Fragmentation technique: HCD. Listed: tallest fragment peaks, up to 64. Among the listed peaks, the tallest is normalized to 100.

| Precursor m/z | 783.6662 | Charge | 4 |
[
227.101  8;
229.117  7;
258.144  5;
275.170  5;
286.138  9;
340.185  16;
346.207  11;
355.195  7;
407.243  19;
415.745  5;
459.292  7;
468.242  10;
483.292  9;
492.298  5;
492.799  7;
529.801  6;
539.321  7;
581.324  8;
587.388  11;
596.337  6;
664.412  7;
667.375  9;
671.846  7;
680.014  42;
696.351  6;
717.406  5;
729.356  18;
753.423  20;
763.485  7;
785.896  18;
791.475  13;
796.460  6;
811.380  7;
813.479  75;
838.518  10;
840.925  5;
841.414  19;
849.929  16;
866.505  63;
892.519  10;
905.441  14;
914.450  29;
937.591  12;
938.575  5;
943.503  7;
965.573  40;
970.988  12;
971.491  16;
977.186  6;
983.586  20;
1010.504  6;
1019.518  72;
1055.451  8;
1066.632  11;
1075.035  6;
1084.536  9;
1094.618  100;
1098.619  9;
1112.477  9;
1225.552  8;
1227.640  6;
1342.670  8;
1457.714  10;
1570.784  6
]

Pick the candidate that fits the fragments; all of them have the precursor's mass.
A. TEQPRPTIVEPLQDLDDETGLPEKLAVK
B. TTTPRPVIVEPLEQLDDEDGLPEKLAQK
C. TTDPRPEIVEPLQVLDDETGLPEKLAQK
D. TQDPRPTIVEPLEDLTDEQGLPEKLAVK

Answer: B
Ion matches (b and y): 0 for A, 31 for B, 10 for C and 0 for D.

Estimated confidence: very high
Assigned peaks: [(1094.618, "b_10"), (813.479, "y_7"), (1019.518, "y_18++"), (866.505, "b_8"), (680.014, "y_18+++"), (965.573, "b_9"), (914.450, "y_16++"), (753.423, "b_7"), (983.586, "y_9"), (841.414, "y_15-NH3++"), (407.243, "y_7++"), (785.896, "y_14++"), (729.356, "y_13++"), (849.929, "y_15++"), (971.491, "y_17++ 13C"), (340.185, "int(EPL)"), (905.441, "y_16-H2O++"), (970.988, "y_17++"), (346.207, "y_3"), (587.388, "y_5"), (838.518, "a_8"), (468.242, "int(PLEQ)"), (1457.714, "y_13"), (483.292, "b_9++"), (286.138, "b_3-H2O"), (667.375, "int(PEKLAQ)"), (1098.619, "y_10"), (581.324, "int(PLEQL)"), (227.101, "int(EP)"), (1342.670, "y_12"), (539.321, "int(PEKLA)"), (459.292, "y_4"), (355.195, "int(PEK)"), (943.503, "y_25+++"), (229.117, "int(VE)"), (671.846, "y_12++"), (1075.035, "b_19++"), (977.186, "y_26+++"), (1570.784, "y_14"), (1010.504, "y_18-H2O++"), (1227.640, "y_11"), (796.460, "y_7-NH3"), (696.351, "int(PLEQLD)"), (596.337, "b_11++"), (717.406, "b_13++"), (275.170, "y_2"), (492.298, "y_9++"), (258.144, "y_2-NH3"), (840.925, "y_15-H2O++")]